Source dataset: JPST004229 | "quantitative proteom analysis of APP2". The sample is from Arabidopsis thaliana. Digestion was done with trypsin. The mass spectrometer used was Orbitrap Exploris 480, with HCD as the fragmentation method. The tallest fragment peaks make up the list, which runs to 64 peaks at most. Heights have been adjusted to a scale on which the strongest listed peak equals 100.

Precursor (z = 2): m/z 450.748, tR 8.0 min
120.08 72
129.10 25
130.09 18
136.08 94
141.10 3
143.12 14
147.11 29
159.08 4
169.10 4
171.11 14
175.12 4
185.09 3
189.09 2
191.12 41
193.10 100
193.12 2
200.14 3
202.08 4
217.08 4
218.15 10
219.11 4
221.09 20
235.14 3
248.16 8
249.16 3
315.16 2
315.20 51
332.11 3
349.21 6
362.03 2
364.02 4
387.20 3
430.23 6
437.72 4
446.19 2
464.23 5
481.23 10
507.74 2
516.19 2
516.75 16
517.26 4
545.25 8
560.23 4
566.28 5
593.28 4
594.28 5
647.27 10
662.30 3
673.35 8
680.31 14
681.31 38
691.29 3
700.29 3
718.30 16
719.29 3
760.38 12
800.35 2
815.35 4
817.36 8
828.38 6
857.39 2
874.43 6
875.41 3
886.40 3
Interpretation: IGGRSDPAK (very high, 99%)
Formula: C37H65N13O13
Calculated monoisotopic mass: 899.4825 Da
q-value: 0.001
Measured neutral mass: 899.481 Da
Specificity: one end was not made by the enzyme
Annotated peaks: y(1)-H2O 129.10, y(1)-NH3 130.09, a(2) 143.12, y(1) 147.11, b(2) 171.11, a(3) 200.14, y(2) 218.15, y(3) 315.20, y(4) 430.23, y(5) 517.26